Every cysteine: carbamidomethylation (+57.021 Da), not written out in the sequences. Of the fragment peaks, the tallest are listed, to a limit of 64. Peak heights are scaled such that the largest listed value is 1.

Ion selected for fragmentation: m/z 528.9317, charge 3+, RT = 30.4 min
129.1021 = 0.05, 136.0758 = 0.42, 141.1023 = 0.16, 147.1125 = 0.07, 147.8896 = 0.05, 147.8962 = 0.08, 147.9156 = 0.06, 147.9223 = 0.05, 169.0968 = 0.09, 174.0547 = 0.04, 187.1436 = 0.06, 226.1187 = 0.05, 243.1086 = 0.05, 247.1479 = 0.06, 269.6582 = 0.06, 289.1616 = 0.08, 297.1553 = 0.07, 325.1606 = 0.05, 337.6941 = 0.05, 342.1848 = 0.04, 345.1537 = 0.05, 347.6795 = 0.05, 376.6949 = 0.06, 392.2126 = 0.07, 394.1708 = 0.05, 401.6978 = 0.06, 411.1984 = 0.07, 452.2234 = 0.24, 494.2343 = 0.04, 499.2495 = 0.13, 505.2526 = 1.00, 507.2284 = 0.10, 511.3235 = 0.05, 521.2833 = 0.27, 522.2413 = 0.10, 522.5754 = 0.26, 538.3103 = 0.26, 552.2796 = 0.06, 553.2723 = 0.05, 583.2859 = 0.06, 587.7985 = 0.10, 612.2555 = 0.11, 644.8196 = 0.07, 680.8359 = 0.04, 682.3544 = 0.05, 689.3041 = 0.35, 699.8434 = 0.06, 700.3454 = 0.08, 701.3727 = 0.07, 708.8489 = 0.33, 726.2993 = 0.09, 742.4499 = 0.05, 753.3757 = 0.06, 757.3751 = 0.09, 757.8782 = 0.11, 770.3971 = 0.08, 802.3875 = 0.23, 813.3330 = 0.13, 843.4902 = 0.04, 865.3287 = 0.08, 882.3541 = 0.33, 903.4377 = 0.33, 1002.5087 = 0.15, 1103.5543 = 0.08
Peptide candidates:
  APGANATVTICHSGTK, 99%
Mods: only the fixed ones | Molecular formula: C65H109N21O23S | Error: +0.4 ppm | Matched intensity: 54% | Protein: Bifunctional protein FolD (folD, Q3ZX43) | Precursor neutral mass: 1583.773 Da
Ion assignments: y1 = 147.11; y4 = 392.21; y6 = 689.30; y6++ = 345.15; y7 = 802.39; y7++ = 401.70; y8 = 903.44; y8++ = 452.22; y9 = 1002.51; y10 = 1103.55; y10++ = 552.28; y11++ = 587.80; y12++ = 644.82; y14++ = 708.85; y15++ = 757.38; y15+++ = 505.25; b2 = 169.10; b3 = 226.12; b4 = 297.16; b5 = 411.20; b7 = 583.29; b8 = 682.35; y1-H2O = 129.10; y14-H2O++ = 699.84; b5-NH3 = 394.17; a2 = 141.10; int(GAN) = 243.11; y14-H2O++ 13C = 700.35; y15++ 13C = 757.88

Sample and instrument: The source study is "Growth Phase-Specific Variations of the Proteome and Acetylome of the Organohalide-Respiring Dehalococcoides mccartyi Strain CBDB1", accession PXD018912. Species: Dehalococcoides mccartyi CBDB1. Sample details: strain: CBDB1; material: cells; medium: carbonate-buffered synthetic medium with acetate, hydrogen and 1,2,3-trichlorobenzene. Enzyme: trypsin.